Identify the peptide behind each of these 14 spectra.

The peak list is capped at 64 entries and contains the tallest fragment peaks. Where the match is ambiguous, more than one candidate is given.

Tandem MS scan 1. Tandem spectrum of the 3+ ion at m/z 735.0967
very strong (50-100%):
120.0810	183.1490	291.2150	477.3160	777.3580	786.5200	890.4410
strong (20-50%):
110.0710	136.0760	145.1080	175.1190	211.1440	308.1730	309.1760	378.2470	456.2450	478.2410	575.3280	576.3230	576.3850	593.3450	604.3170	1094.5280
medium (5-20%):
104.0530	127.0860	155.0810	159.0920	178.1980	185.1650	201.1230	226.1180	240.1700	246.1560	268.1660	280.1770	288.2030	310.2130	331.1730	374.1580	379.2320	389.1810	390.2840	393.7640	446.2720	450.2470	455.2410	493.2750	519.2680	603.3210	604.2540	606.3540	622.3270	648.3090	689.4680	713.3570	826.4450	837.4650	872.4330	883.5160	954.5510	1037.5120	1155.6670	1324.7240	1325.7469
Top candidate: (itraq4)-VM(ox)QEEIFGPILPIVSVK(itraq4)
Conf.: 90%
Identified fragments: y1 +K(itraq4) (291.2150), y2 +V (390.2840), y3 +S (477.3160), y4 +V (576.3850), y5 +I (689.4680), y6 +P (786.5200), y6++ (393.7640), b3 +(itraq4)-VM(ox)Q (519.2680), b4 +E (648.3090), b5 +E (777.3580), b6 +I (890.4410), b7 +F (1037.5120), b8 +G (1094.5280), b5-CH4SO (713.3570), b6-CH4SO (826.4450), b6-H2O (872.4330), int. GPI (268.1660), int. PIV (310.2130), imm M (104.0530), imm F (120.0810), whole tag (145.1080)

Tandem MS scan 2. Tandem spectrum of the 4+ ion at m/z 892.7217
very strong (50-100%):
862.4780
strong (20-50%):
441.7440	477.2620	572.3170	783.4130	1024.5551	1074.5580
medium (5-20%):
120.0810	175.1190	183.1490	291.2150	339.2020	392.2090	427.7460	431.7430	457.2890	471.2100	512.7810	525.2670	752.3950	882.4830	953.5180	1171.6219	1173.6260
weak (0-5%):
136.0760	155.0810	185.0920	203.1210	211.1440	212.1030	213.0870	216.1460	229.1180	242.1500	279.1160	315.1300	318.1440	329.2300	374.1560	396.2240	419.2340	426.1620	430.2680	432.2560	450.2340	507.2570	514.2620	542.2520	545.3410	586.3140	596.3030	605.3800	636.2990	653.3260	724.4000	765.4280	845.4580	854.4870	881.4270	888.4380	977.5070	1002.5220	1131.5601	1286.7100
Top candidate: (itraq4)-ALQDPNVAAFMVEPIQGEAGVIVPDPGYLTGVR
Conf.: 99%
Identified fragments: y1 +R (175.1190), y4 +TGV (432.2560), y5 +L (545.3410), y7 +GY (765.4280), y8 +P (862.4780), y8++ (431.7430), y9 +D (977.5070), y10 +P (1074.5580), y11 +V (1173.6260), y12 +I (1286.7100), b1 +(itraq4)-A (216.1460), b2 +L (329.2300), b3 +Q (457.2890), b4 +D (572.3170), b6 +PN (783.4130), b7 +V (882.4830), b8 +A (953.5180), b9 +A (1024.5551), b10 +F (1171.6219), y8-NH3 (845.4580), a7 (854.4870), int. PG (155.0810), int. PI-CO (183.1490), int. DP-CO (185.0920), int. PI (211.1440), int. PN (212.1030), int. DP (213.0870), int. VE (229.1180), int. LQ (242.1500), int. FM (279.1160), int. QGE (315.1300), int. PGY (318.1440), int. PIQ (339.2020), int. PIQG (396.2240), int. PIQGE (525.2670), int. PIQGEA (596.3030), imm F (120.0810), imm Y (136.0760)

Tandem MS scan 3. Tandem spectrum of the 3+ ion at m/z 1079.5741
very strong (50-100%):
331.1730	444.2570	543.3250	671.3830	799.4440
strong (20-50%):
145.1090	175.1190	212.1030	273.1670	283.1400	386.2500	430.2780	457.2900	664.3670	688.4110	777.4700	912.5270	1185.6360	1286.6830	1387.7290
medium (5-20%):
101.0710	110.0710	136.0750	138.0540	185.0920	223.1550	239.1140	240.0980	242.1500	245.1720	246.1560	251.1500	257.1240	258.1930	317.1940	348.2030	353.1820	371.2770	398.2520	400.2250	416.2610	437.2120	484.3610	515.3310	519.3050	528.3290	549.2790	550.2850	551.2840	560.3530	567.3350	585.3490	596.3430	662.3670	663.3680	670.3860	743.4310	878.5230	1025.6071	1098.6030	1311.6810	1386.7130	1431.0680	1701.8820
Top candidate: (itraq4)-ADIVQQLLQQGASPNAATTSGYTPLHLAAR
Conf.: 99%
Identified fragments: y1 +R (175.1190), y2 +A (246.1560), y3 +A (317.1940), y4 +L (430.2780), y5 +H (567.3350), y7 +PL (777.4700), y8 +T (878.5230), y10 +GY (1098.6030), y11 +S (1185.6360), y12 +T (1286.6830), y13 +T (1387.7290), b2 +(itraq4)-AD (331.1730), b3 +I (444.2570), b4 +V (543.3250), b5 +Q (671.3830), b6 +Q (799.4440), b7 +L (912.5270), b8 +L (1025.6071), a3 (416.2610), a4 (515.3310), int. SP (185.0920), int. PN (212.1030), int. LH-CO (223.1550), int. QL (242.1500), int. LH (251.1500), int. QQ (257.1240), int. PNA (283.1400), int. PLH (348.2030), imm Q (101.0710), imm H (110.0710), imm Y (136.0750), whole tag (145.1090)

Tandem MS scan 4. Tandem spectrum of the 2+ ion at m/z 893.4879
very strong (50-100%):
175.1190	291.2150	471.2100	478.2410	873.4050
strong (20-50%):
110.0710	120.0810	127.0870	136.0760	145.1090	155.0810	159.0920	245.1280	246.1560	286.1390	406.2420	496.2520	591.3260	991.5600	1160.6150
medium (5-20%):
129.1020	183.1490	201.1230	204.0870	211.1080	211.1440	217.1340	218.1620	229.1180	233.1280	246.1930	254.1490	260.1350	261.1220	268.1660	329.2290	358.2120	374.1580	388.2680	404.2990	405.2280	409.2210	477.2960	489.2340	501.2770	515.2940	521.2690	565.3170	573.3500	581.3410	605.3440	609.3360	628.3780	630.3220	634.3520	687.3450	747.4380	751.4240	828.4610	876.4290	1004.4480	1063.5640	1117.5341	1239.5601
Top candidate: (itraq4)-TYSLWPFLLDDK(itraq4)
Conf.: 99%
Identified fragments: y1 +K(itraq4) (291.2150), y2 +D (406.2420), y3 +D (521.2690), y4 +L (634.3520), y5 +L (747.4380), y7 +PF (991.5600), b1 +(itraq4)-T (246.1560), b2 +Y (409.2210), b3 +S (496.2520), b4 +L (609.3360), y8-NH3 (1160.6150), b3-H2O (478.2410), b4-H2O (591.3260), a1 (218.1620), a4 (581.3410), int. PFL (358.2120), imm F (120.0810), imm Y (136.0760), imm W (159.0920), whole tag (145.1090)

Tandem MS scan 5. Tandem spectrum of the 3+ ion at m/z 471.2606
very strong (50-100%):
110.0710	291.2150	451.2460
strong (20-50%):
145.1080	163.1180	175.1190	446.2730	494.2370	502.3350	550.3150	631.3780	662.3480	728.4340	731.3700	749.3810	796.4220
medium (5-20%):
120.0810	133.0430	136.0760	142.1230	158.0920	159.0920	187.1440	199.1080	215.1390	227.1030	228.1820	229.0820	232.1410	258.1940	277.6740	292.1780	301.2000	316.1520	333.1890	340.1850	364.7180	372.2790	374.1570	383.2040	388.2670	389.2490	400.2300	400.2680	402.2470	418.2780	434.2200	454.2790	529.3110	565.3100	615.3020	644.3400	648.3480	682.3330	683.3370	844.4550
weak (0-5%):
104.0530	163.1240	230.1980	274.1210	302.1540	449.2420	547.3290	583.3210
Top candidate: (itraq4)-STLTDSLVC(cam)K(itraq4)
Conf.: 99%
Identified fragments: y1 +K(itraq4) (291.2150), y2 +C(cam) (451.2460), y3 +V (550.3150), b1 +(itraq4)-S (232.1410), b2 +T (333.1890), b3 +L (446.2730), b5 +TD (662.3480), b6 +S (749.3810), y2-NH3 (434.2200), b4-H2O (529.3110), b5-H2O (644.3400), b6-H2O (731.3700), b7-H2O (844.4550), a3 (418.2780), int. DSL (316.1520), imm C(cam) (133.0430), whole tag (145.1080)

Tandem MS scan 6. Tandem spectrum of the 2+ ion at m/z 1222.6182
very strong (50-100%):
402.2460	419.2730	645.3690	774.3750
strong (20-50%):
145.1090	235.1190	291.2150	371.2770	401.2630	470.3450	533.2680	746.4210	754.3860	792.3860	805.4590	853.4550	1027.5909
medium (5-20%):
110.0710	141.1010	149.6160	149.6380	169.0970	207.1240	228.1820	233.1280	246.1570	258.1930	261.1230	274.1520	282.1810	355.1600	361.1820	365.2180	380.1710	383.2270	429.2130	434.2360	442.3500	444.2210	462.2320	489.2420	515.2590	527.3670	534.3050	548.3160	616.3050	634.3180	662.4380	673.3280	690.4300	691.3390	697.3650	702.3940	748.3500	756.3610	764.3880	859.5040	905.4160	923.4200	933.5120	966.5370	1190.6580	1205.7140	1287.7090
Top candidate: (itraq4)-ESTATGTMPHPYPALTPEQK(itraq4)
Conf.: 99%
Identified fragments: y1 +K(itraq4) (291.2150), y2 +Q (419.2730), y3 +E (548.3160), y4 +P (645.3690), y5 +T (746.4210), y6 +L (859.5040), y8 +PA (1027.5909), y9 +Y (1190.6580), y10 +P (1287.7090), b1 +(itraq4)-E (274.1520), b2 +S (361.1820), b3 +T (462.2320), b4 +A (533.2680), b5 +T (634.3180), b6 +G (691.3390), b7 +T (792.3860), b8 +M (923.4200), y2-H2O (401.2630), y2-NH3 (402.2460), b3-H2O (444.2210), b4-H2O (515.2590), b5-H2O (616.3050), b6-H2O (673.3280), b7-H2O (774.3750), b8-H2O (905.4160), a1 (246.1570), a3 (434.2360), a7 (764.3880), int. PA-CO (141.1010), int. PA (169.0970), int. PH-CO (207.1240), int. PY-CO (233.1280), int. PH (235.1190), int. PY (261.1230), int. PAL (282.1810), int. PEQ (355.1600), int. PALT (383.2270), int. PYPA (429.2130), imm H (110.0710), whole tag (145.1090)

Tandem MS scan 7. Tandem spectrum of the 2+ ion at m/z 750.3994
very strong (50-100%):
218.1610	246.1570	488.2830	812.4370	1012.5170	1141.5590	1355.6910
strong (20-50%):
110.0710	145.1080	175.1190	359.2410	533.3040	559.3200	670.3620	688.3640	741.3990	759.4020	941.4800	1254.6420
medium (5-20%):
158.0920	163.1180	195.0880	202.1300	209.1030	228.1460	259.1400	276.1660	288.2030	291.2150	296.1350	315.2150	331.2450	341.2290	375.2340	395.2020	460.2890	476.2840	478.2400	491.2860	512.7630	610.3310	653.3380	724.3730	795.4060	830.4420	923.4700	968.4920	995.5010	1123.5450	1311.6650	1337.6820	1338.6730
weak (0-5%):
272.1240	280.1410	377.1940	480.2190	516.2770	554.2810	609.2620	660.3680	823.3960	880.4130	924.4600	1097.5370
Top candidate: (itraq4)-TIEAEAAHGTVTR
Conf.: 99%
Identified fragments: y1 +R (175.1190), y2 +T (276.1660), y3 +V (375.2340), y4 +T (476.2840), y5 +G (533.3040), y6 +H (670.3620), y7 +A (741.3990), y8 +A (812.4370), y9 +E (941.4800), y10 +A (1012.5170), y11 +E (1141.5590), y12 +I (1254.6420), b1 +(itraq4)-T (246.1570), b2 +I (359.2410), b3 +E (488.2830), b4 +A (559.3200), b5 +E (688.3640), b6 +A (759.4020), b7 +A (830.4420), b9++ +HG (512.7630), y1-NH3 (158.0920), y2-NH3 (259.1400), y5-NH3 (516.2770), y6-NH3 (653.3380), y7-NH3 (724.3730), y8-NH3 (795.4060), y9-H2O (923.4700), y9-NH3 (924.4600), y11-H2O (1123.5450), b2-H2O (341.2290), b10-H2O++ (554.2810), a1 (218.1610), a2 (331.2450), a3 (460.2890), a5 (660.3680), int. HG (195.0880), int. AH (209.1030), int. AEA (272.1240), int. AAH (280.1410), int. HGT (296.1350), int. HGTV (395.2020), imm H (110.0710), whole tag (145.1080)

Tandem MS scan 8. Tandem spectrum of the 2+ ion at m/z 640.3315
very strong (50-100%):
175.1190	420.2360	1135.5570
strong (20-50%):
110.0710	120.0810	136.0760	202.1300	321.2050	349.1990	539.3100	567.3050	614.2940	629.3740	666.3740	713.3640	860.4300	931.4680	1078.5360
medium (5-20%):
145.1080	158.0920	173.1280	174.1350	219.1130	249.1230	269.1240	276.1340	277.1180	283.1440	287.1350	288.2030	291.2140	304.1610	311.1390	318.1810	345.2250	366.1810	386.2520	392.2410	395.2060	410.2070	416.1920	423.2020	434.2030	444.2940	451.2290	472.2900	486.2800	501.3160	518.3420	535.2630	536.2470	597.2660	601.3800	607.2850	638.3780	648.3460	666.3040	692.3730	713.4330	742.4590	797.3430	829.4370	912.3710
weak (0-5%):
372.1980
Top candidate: (itraq4)-GFAFVYFER
Conf.: 99%
Identified fragments: y1 +R (175.1190), y2 +E (304.1610), y3 +F (451.2290), y4 +Y (614.2940), y5 +V (713.3640), y6 +F (860.4300), y7 +A (931.4680), y8 +F (1078.5360), b1 +(itraq4)-G (202.1300), b2 +F (349.1990), b3 +A (420.2360), b4 +F (567.3050), b5 +V (666.3740), b6 +Y (829.4370), y1-NH3 (158.0920), y2-NH3 (287.1350), y3-NH3 (434.2030), y4-NH3 (597.2660), a1 (174.1350), a2 (321.2050), a3 (392.2410), a4 (539.3100), a5 (638.3780), int. FA (219.1130), int. FE-CO (249.1230), int. FE (277.1180), int. YF-CO (283.1440), int. YF (311.1390), int. AFV (318.1810), int. FAF (366.1810), int. FVY (410.2070), imm F (120.0810), imm Y (136.0760), whole tag (145.1080)

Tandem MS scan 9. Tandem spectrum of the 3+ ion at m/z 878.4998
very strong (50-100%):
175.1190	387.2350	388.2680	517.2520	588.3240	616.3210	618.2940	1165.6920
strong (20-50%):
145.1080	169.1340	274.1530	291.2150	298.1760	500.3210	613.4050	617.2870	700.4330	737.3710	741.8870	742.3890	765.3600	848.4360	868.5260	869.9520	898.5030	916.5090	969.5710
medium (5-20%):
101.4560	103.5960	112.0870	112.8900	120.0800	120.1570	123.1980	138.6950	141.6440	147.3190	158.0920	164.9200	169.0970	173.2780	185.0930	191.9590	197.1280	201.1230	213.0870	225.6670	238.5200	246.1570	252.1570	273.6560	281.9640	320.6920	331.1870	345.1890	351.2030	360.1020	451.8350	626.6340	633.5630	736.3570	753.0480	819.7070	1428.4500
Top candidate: (itraq4)-ELILSSEPSPAVTPVTPTTLIAPR
Conf.: 90%
Identified fragments: y1 +R (175.1190), y8 (868.5260), y9 +T (969.5710), y11 +PV (1165.6920), b1 +(itraq4)-E (274.1530), b2 +L (387.2350), b3 +I (500.3210), b4 +L (613.4050), b5 +S (700.4330), b7 +SE (916.5090), y1-NH3 (158.0920), b7-H2O (898.5030), a1 (246.1570), int. VTP (298.1760), imm R-NH3 (112.0870), whole tag (145.1080)

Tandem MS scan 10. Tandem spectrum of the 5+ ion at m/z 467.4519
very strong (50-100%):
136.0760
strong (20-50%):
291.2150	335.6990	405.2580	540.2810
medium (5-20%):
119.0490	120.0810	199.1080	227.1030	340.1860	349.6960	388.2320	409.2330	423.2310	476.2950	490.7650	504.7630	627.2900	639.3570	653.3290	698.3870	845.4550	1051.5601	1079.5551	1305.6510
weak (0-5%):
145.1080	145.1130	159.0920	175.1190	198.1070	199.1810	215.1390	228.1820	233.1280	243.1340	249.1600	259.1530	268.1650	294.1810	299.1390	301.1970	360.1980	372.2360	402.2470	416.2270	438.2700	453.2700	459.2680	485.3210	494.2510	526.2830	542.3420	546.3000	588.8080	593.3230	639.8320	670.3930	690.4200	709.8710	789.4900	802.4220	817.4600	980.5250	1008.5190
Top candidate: (itraq4)-RHPYFYAPELLYYANK(itraq4)
Conf.: 99%
Identified fragments: y1 +K(itraq4) (291.2150), y2 +N (405.2580), y3 +A (476.2950), y4 +Y (639.3570), y5 +Y (802.4220), b2 +(itraq4)-RH (438.2700), b3++ +P (268.1650), b4 +Y (698.3870), b4++ (349.6960), b5 +F (845.4550), b5++ (423.2310), b6 +Y (1008.5190), b6++ (504.7630), b7 +A (1079.5551), b7++ (540.2810), b8++ +P (588.8080), b9 +E (1305.6510), b9++ (653.3290), b10++ +L (709.8710), y2-NH3 (388.2320), y3-NH3 (459.2680), a4 (670.3930), a5 (817.4600), a6 (980.5250), a7 (1051.5601), int. PE-CO (199.1080), int. EL-CO (215.1390), int. PE (227.1030), int. EL (243.1340), int. PEL (340.1860), int. PELL (453.2700), imm F (120.0810), imm Y (136.0760), whole tag (145.1080)

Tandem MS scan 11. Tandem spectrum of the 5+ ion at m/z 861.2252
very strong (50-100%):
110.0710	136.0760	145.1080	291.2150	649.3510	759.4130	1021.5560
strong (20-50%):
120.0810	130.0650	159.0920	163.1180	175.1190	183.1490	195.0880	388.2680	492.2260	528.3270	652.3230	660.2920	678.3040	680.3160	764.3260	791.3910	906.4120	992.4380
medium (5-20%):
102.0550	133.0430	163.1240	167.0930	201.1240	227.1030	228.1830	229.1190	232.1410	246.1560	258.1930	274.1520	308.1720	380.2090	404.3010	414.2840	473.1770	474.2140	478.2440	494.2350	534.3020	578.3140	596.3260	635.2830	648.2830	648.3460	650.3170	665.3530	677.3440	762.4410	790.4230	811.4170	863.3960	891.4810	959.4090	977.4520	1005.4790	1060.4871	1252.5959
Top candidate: (itraq4)-EMSWIADTYASTIGHYDINAHAC(cam)VTGK(itraq4)PISQGGIHGR
Conf.: 90%
Identified fragments: y1 +R (175.1190), y2 +G (232.1410), y6 (596.3260), y8 +SQ (811.4170), y10 +PI (1021.5560), y16++ (891.4810), b1 +(itraq4)-E (274.1520), b3 +MS (492.2260), b4 +W (678.3040), b5 +I (791.3910), b7 +AD (977.4520), b3-H2O (474.2140), b4-H2O (660.2920), b8-H2O (1060.4871), a1 (246.1560), int. IGH (308.1720), int. GHYD (473.1770), int. TGK(itraq4)P (528.3270), imm E (102.0550), imm H (110.0710), imm C(cam) (133.0430), imm Y (136.0760), imm W (159.0920), whole tag (145.1080)

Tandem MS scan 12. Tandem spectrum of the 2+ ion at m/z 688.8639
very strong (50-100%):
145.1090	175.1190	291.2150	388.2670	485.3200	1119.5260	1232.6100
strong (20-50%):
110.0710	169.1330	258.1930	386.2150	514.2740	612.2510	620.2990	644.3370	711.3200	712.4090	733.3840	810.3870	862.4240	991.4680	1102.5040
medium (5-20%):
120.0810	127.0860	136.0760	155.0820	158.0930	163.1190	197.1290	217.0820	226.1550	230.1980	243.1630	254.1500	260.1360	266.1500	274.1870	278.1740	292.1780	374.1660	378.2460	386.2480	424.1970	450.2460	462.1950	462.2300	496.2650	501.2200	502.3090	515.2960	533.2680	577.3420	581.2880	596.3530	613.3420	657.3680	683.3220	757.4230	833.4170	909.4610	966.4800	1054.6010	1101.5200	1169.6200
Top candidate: (itraq4)-LQEELSAATDR
Conf.: 90%
Identified fragments: y1 +R (175.1190), y4 +ATD (462.2300), y5 +A (533.2680), y6 +S (620.2990), y7 +L (733.3840), y8 +E (862.4240), y9 +E (991.4680), y10 +Q (1119.5260), b1 +(itraq4)-L (258.1930), b2 +Q (386.2480), b3 +E (515.2960), b4 +E (644.3370), b5 +L (757.4230), y1-NH3 (158.0930), y3-NH3 (374.1660), y10-H2O (1101.5200), y10-NH3 (1102.5040), a1 (230.1980), whole tag (145.1090)

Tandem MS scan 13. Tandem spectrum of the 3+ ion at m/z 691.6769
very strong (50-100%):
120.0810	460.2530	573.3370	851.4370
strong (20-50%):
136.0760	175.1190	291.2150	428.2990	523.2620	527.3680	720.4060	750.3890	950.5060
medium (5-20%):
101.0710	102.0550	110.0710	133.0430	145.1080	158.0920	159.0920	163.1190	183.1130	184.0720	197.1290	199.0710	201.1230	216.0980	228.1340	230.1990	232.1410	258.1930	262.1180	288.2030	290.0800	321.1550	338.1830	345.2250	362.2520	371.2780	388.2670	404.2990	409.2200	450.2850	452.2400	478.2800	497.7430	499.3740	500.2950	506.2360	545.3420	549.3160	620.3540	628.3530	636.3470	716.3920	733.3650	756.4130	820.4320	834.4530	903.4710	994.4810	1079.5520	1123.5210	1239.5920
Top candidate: (itraq4)-SLDLFNC(cam)EVTNLNAYR
Conf.: 99%
Identified fragments: y1 +R (175.1190), y2 +Y (338.1830), y3 +A (409.2200), y4 +N (523.2620), y5 +L (636.3470), y6 +N (750.3890), y7 +T (851.4370), y8 +V (950.5060), y9 +E (1079.5520), b1 +(itraq4)-S (232.1410), b2 +L (345.2250), b3 +D (460.2530), b4 +L (573.3370), b5 +F (720.4060), b6 +N (834.4530), b7 +C(cam) (994.4810), b8 +E (1123.5210), y1-NH3 (158.0920), y2-NH3 (321.1550), y4-NH3 (506.2360), y6-NH3 (733.3650), a4 (545.3420), int. VT-H2O (183.1130), int. VT (201.1230), int. TN (216.0980), int. NL (228.1340), int. FN (262.1180), int. C(cam)E (290.0800), imm E (102.0550), imm F (120.0810), imm C(cam) (133.0430), imm Y (136.0760), whole tag (145.1080)

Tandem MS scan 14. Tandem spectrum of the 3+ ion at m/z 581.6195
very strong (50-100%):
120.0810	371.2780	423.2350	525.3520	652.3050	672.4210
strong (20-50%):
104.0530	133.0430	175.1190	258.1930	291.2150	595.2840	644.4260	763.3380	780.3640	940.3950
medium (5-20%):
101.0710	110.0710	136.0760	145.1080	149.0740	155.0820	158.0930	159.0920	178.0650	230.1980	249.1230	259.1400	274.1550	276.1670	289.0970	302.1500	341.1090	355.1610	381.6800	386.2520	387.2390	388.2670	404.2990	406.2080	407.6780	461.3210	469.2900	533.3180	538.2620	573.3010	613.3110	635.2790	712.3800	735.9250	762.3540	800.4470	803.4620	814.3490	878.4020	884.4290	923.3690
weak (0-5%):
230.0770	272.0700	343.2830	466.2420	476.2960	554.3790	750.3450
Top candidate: (itraq4)-IIPGFMC(cam)QGGDFTR
Conf.: 99%
Identified fragments: y1 +R (175.1190), y2 +T (276.1670), y3 +F (423.2350), y4 +D (538.2620), y5 +G (595.2840), y6 +G (652.3050), y7 +Q (780.3640), y8 +C(cam) (940.3950), b1 +(itraq4)-I (258.1930), b2 +I (371.2780), b4 +PG (525.3520), b5 +F (672.4210), b6 +M (803.4620), y1-NH3 (158.0930), y2-NH3 (259.1400), y3-NH3 (406.2080), y6-NH3 (635.2790), y7-H2O (762.3540), y7-NH3 (763.3380), y7-H2O++ (381.6800), y8-NH3 (923.3690), a1 (230.1980), a2 (343.2830), a5 (644.4260), int. PG (155.0820), int. GGD (230.0770), int. FT (249.1230), int. C(cam)Q (289.0970), int. PGF (302.1500), imm Q (101.0710), imm M (104.0530), imm F (120.0810), imm C(cam) (133.0430), whole tag (145.1080)

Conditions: The origin of the sample is Mus musculus. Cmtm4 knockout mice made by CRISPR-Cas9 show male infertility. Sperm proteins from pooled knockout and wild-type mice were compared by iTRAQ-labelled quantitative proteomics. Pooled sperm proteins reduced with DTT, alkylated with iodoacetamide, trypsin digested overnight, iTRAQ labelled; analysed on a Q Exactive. Conditions of this sample: material: sperm; itraq mix: Cmtm4 knockout and wild type. Cleaved with trypsin. Measurements were performed with Q Exactive as the instrument.